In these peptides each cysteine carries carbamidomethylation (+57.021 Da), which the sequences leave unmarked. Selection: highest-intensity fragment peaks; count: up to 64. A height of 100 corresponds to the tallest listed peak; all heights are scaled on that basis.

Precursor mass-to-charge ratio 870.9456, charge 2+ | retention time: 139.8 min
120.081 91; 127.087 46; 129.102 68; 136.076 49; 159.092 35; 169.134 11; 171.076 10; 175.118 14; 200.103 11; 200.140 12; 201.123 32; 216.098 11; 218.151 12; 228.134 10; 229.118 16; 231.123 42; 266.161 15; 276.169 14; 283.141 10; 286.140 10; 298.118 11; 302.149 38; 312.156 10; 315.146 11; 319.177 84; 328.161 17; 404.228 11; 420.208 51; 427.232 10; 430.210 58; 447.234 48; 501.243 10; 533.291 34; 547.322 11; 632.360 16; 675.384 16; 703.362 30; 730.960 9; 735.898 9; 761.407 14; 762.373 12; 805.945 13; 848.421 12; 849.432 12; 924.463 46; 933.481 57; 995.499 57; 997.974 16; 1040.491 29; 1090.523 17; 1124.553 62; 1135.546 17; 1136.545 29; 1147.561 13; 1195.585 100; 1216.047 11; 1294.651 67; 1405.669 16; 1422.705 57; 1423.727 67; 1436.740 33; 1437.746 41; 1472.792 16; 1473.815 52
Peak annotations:
mz,ion
120.081,immonium F
129.102,y1-H2O
136.076,immonium Y
200.140,y2-H2O
201.123,y2-NH3
218.151,y2
228.134,internal QV
229.118,internal EV
302.149,b2-NH3
319.177,b2
420.208,y4
430.210,b3-NH3
447.234,b3
533.291,y5
632.360,y6
761.407,y7
762.373,b13^2
924.463,y8
995.499,y9
1124.553,y10
1195.585,y11
1294.651,y12
1405.669,y13-NH3
1422.705,y13
Suggested sequence: [Carbamyl]-FKQVAEAYEVLSDAK (almost certain)
Molecular formula: C78H121N19O26

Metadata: The sample was obtained from Homo sapiens. Sample conditions: strain: LoVo. Proteolysis was carried out with trypsin. Fragmentation used: HCD.